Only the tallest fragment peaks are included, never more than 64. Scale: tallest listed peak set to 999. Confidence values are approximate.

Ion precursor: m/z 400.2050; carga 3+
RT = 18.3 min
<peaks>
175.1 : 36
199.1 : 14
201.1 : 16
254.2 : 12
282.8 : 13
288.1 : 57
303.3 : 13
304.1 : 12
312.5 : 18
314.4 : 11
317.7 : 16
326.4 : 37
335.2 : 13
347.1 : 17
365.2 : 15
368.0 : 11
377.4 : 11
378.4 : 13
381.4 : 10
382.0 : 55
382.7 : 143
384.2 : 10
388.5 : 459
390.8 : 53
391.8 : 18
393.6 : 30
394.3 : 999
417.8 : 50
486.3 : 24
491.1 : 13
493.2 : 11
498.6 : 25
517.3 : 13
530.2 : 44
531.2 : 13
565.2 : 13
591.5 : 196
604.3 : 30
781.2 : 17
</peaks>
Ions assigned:
- y1, 175.1
- y2, 288.1
- y4, 530.2
- y7^2+, 417.8
- y8^2+, 486.3
- b7-H2O^2+, 390.8
- prec-H2O^3+, 394.3
- y4 isotope, 531.2
Likeliest peptide: QVHC(cam)GSEILR - 99%
Modified residues: carbamidomethylation on C4
Formula: C49H83N17O16S
Backbone bonds with an ion: 5 of 9

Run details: The sample: run type: standard; material: synthetic tryptic peptide pool. Spectra from Orbitrap Fusion ETD, fragmentation method CID. Low-resolution MS/MS; allow 0.5 m/z on fragment masses. Origin: chemical peptide synthesis.